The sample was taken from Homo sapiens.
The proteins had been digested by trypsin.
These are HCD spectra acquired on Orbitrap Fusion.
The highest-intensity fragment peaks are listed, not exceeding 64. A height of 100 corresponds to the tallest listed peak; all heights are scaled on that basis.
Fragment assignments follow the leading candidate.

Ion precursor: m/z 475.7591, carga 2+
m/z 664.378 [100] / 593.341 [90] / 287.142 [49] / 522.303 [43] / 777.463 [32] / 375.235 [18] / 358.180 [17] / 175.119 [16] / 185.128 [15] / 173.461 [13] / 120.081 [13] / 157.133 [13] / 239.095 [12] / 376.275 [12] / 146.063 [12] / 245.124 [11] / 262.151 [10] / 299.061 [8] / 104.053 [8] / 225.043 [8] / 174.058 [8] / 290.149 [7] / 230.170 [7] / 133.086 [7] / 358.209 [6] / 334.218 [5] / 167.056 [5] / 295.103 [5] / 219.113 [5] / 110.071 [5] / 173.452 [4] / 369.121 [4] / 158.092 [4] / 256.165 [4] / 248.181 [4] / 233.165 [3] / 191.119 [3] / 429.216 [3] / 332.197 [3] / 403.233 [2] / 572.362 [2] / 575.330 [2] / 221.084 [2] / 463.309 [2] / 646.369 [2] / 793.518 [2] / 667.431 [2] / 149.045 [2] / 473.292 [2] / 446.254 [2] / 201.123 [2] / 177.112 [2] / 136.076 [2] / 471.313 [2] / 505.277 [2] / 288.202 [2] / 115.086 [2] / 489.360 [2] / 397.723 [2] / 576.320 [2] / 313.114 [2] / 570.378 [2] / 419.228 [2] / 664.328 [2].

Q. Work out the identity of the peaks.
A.
ion	m/z
y1 +R	175.119
y2 +S	262.151
y3 +I	375.235
y4 +F	522.303
y5 +A	593.341
y6 +A	664.378
y7 +L	777.463
b1 +[+42.0106]-M	174.058
b2 +L	287.142
b3 +A	358.180
b4 +A	429.216
y1-NH3	158.092
y2-NH3	245.124
y3-NH3	358.209
y4-NH3	505.277
y5-H2O	575.330
y5-NH3	576.320
y6-H2O	646.369
a1	146.063
int. LA-CO	157.133
int. LA	185.128
int. AF-CO	191.119
int. IS	201.123
int. AF	219.113
int. LAA	256.165
int. AAF	290.149
int. AFI	332.197
int. LAAF	403.233
int. AFIS	419.228
imm(M)	104.053
imm(F)	120.081

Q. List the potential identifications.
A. [+42.0106]-MLAAFISR (confidence 0.99)

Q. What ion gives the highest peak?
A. What appears at m/z 664.378 is y6, namely the last 6 residues (AAFISR), charge 1+.

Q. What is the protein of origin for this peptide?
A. Pyruvate dehydrogenase E1 component subunit alpha, testis-specific form, mitochondrial (PDHA2, P29803), residues 1 to 8.